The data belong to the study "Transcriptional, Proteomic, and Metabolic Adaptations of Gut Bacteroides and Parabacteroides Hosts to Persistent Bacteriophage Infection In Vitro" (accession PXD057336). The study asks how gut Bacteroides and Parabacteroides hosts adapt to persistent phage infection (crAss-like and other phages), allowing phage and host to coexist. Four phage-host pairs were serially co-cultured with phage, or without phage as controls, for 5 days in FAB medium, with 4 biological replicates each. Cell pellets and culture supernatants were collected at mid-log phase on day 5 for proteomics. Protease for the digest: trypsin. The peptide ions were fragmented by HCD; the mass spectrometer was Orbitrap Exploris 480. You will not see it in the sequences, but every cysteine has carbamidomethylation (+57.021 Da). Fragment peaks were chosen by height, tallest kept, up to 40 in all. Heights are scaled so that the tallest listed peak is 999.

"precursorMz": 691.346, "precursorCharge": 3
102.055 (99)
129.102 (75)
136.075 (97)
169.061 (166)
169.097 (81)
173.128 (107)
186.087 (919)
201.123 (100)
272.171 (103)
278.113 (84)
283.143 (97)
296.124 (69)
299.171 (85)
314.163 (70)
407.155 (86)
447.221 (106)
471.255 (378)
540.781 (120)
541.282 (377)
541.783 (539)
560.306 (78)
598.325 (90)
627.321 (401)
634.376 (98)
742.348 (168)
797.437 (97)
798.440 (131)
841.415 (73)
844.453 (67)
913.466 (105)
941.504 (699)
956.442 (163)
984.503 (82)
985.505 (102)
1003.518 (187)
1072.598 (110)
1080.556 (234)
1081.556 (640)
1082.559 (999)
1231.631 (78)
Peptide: SIIPHPSAEAIDVDPNSGPR - 90%
Elemental formula: C89H142N26O31
Share of listed intensity explained: 20%
Measured neutral mass: 2071.016 Da
Residues the ladder does not order: S1-I2, I3-A10, P15-G18, P19-R20
Annotation:
272.171,y2
627.321,y6
314.163,y6 2+
742.348,y7
841.415,y8
956.442,y9
201.123,b2
1003.518,b10
1231.631,b12
985.505,b10-H2O
173.128,a2
102.055,immonium E